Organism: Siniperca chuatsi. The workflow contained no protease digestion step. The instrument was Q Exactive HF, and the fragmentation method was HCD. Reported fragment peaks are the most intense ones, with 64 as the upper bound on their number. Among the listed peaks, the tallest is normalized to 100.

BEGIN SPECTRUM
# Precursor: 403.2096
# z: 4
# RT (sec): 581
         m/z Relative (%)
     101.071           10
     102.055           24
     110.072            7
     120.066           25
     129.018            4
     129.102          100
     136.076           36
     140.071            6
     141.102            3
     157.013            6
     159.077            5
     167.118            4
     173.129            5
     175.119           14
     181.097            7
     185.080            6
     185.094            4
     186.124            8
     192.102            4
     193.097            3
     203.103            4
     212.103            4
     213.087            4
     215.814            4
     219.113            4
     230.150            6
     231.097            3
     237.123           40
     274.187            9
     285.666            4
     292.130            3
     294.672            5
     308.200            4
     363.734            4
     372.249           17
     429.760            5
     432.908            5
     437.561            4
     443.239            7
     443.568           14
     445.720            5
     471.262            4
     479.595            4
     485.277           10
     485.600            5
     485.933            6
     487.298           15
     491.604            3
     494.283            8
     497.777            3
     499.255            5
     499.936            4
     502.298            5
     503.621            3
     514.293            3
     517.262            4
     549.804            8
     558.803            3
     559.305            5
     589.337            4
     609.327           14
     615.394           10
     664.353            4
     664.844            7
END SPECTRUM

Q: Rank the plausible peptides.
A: TYQTEEDKKNVVR (secure)

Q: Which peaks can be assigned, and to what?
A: a2 at 237.123, immonium Y at 136.076, immonium E at 102.055, y6(2+) at 372.249, y4 at 487.298, y1 at 175.119, y10(2+) at 609.327, y8-H2O(2+) at 485.277, y5 at 615.394, immonium Q at 101.071, y2 at 274.187, y8(2+) at 494.283, y9-H2O(2+) at 549.804, y11-NH3(2+) at 664.844, y7(2+) at 429.760, y9(2+)+i at 559.305, y6-NH3(2+) at 363.734, y5(2+) at 308.200, y11-H2O(2+) at 664.353, y9(2+) at 558.803

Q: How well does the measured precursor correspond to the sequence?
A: The expected m/z is 403.2100, making the error -0.9 ppm.

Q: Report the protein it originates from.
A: Fast skeletal muscle myosin heavy chain isoform 2 (G0YU49), residues 1854 to 1866; number of other genes with the same peptide: 3.

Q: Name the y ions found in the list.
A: y1, y2, y4, y5, y6, y7, y8, y9 and y10.

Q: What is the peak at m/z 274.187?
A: It is y2 at m/z 274.187: the last 2 residues (VR), charge 1+.